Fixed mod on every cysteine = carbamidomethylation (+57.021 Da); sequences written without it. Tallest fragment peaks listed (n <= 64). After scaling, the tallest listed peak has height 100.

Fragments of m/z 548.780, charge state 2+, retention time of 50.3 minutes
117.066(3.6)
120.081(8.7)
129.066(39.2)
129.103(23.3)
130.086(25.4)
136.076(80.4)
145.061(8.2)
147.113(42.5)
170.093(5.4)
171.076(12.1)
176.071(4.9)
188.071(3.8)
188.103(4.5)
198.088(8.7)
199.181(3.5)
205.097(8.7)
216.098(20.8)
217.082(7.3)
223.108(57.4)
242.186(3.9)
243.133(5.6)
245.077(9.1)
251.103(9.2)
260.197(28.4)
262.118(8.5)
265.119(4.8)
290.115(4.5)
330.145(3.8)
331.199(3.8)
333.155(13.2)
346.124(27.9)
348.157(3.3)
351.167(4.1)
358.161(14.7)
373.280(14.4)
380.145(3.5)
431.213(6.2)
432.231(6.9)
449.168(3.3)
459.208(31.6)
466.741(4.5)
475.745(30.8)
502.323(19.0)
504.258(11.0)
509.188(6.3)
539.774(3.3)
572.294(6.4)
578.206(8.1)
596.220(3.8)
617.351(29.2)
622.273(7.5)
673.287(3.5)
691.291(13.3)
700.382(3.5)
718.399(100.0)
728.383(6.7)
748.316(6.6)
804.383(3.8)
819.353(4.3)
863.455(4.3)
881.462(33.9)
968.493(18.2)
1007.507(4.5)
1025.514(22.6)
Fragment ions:
  718.399 y(6)
  136.076 imm. Y
  223.108 int SY-CO
  147.113 y(1)
  129.066 b(2)
  881.462 y(7)
  459.208 int TDEL
  475.745 y(8)-H2O^2+
  617.351 y(5)
  260.197 y(2)
  346.124 int TDE
  130.086 y(1)-NH3
  129.103 y(1)-H2O
  1025.514 y(9)
  216.098 b(3)
  502.323 y(4)
  968.493 y(8)
  358.161 int DEL
  373.280 y(3)
  504.258 y(9)-H2O^2+
  251.103 int SY
  245.077 int DE
  198.088 b(3)-H2O
  145.061 int GS
  217.082 int TD
  432.231 y(7)-H2O^2+
  509.188 int YTDE
  243.133 int EL
  265.119 int YT
  1007.507 y(9)-H2O
  188.103 a(3)
  819.353 b(8)-H2O
  863.455 y(7)-H2O
  242.186 y(2)-H2O
  117.066 int GS-CO
  700.382 y(6)-H2O
  380.145 int YTD
  539.774 prec-H2O^2+
Call: AGSYTDELIK (99%)
Mods: none
Chemical formula: C48H77N11O18
Calculated monoisotopic mass: 1095.5448 Da
Matched intensity: 83%
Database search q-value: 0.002
Species: Solanum lycopersicum
Neutral mass: 1095.545 Da
Residues the ladder does not order: none

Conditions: Organism of origin: Solanum lycopersicum. Conditions of this sample: strain: Micro-Tom; material: stamens from 10 mm floral buds. The protease used was trypsin. MS instrument: Q Exactive.